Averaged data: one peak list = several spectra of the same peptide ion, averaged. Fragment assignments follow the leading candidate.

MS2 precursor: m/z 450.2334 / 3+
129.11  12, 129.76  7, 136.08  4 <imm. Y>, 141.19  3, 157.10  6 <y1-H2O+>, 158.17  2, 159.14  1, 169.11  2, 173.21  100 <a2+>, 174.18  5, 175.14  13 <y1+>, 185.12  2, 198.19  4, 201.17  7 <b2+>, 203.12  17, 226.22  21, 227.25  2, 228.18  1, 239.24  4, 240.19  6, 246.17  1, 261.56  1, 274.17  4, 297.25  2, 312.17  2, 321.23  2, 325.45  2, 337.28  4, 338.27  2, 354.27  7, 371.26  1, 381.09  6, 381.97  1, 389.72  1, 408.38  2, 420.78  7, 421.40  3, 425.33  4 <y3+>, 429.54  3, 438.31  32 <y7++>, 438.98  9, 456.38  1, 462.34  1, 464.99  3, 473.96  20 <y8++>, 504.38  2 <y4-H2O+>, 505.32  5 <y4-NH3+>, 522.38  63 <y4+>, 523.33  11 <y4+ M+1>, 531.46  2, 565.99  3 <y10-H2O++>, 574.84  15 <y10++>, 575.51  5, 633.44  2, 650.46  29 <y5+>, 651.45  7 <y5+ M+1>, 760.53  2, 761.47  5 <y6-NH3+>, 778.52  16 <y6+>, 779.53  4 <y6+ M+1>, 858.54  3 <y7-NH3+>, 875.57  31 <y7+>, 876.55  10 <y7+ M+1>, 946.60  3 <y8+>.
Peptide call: SISDAPQKPSYR [confident, 99%]
Chemical formula: C58H93N17O20 | Theoretical neutral mass: 1347.6783 Da | Intensity explained: 71% | Cleavages seen: 8 of 11

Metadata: The sample is from Zea mays. The technique used to fragment the peptides was HCD. Fragment tolerance: 0.5 m/z.